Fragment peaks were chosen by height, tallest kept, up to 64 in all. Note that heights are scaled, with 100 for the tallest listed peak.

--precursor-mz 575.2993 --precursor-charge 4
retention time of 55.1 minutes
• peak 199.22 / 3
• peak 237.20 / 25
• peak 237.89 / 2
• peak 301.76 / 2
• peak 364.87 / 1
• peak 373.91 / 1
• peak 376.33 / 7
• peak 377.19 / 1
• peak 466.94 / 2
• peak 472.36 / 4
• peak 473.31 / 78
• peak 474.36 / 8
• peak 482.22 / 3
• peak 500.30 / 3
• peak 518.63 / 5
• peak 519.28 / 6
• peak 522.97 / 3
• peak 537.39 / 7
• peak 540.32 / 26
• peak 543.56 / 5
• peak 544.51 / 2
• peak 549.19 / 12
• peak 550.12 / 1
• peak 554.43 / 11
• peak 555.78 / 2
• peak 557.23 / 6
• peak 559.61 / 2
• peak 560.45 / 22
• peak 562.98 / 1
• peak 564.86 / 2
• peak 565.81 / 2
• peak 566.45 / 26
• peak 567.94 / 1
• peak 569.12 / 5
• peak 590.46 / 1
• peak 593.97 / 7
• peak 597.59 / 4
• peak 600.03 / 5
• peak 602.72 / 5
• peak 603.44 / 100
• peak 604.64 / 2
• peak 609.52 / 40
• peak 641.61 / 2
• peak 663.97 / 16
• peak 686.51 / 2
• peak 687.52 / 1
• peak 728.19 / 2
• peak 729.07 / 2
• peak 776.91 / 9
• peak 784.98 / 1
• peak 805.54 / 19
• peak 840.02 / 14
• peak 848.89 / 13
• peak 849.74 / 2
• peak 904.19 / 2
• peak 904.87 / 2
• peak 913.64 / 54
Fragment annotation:
376.33 → y1
301.76 → y3 2+
560.45 → y8 2+
609.52 → y15 3+
663.97 → b11 2+
776.91 → b13 2+
805.54 → b14 2+
848.89 → b15 2+
840.02 → b15-H2O 2+
237.20 → y2 2+ or b3 2+
473.31 → y2 or b3
603.44 → a5 or y15-H2O 3+
913.64 → y15 2+ or b16 2+
377.19 → y1 M+1
Ranked matches:
1) (tmt)-GEGGTTNPHVFPEGSEPK(tmt) (99%)
Mods: a TMT 6/10/11-plex tag on the N-terminus and a TMT 6/10/11-plex tag on K18 | Molecular formula: C95[13C]8H158N24[15N]2O33 | Monoisotopic mass: 2297.1694 Da | Error: -0.6 ppm | Intensity explained: 68% | Bond coverage: 7 of 17 | Protein: Ubiquitin thioesterase OTUB1 (Otub1, Q7TQI3) | Protein's organism: Mus musculus | Measured neutral mass: 2297.168 Da

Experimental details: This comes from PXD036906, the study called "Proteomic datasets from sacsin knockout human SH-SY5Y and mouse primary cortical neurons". Sample source (organism): Mus musculus. enzyme=trypsin. Precursors were fragmented using CID. Fragment masses are of low resolution, good to about 0.5 m/z.